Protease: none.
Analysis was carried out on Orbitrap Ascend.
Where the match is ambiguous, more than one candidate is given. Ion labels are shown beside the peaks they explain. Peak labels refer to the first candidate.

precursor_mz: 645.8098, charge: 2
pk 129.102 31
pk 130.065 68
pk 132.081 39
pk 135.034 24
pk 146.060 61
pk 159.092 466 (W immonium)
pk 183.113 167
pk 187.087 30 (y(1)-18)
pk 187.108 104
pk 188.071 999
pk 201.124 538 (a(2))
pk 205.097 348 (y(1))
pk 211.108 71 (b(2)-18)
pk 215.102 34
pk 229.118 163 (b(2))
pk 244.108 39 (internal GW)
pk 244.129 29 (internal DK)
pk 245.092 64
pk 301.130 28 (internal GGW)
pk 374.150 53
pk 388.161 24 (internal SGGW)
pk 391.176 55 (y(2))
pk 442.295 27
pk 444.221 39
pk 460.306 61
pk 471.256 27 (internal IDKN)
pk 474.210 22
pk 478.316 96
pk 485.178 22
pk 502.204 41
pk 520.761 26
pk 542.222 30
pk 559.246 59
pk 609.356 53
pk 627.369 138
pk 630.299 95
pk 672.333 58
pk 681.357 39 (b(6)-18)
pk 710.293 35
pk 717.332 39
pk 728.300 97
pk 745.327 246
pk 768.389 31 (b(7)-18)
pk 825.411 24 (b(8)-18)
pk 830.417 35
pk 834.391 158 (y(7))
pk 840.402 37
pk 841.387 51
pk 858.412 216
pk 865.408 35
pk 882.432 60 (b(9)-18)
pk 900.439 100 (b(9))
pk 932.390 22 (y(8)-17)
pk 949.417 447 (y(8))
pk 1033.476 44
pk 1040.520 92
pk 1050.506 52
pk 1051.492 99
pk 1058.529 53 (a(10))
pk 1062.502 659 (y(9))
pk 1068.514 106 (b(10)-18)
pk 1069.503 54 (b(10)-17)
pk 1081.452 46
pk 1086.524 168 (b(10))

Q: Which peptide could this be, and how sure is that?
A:
1. EVIDKNSGGWW (99%)